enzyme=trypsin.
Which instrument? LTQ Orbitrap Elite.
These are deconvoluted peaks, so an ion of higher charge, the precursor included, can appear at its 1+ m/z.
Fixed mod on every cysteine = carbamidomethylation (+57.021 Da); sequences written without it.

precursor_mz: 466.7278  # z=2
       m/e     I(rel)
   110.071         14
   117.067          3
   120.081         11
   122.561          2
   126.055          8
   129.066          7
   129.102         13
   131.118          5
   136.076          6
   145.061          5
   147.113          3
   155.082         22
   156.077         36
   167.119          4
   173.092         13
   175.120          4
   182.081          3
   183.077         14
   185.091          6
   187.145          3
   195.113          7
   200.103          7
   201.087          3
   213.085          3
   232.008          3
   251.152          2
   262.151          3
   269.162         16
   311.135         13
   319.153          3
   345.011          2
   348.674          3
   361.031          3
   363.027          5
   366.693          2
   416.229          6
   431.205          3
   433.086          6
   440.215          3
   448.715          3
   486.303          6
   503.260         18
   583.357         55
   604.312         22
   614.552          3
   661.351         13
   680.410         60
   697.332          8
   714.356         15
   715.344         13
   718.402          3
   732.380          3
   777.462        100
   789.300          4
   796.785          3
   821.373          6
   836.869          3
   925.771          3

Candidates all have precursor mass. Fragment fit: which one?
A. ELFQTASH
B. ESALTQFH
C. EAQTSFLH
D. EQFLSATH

C, EAQTSFLH.

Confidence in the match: 0.99
Assigned peaks:
- 110.071: immonium H
- 120.081: immonium F
- 156.077: y1
- 173.092: a2
- 183.077: b2-H2O
- 201.087: b2
- 251.152: y2-H2O
- 269.162: y2
- 311.135: b3-H2O
- 366.693: y6(2+)
- 416.229: y3
- 503.260: y4
- 604.312: y5
- 714.356: y6-H2O
- 715.344: y6-NH3
- 732.380: y6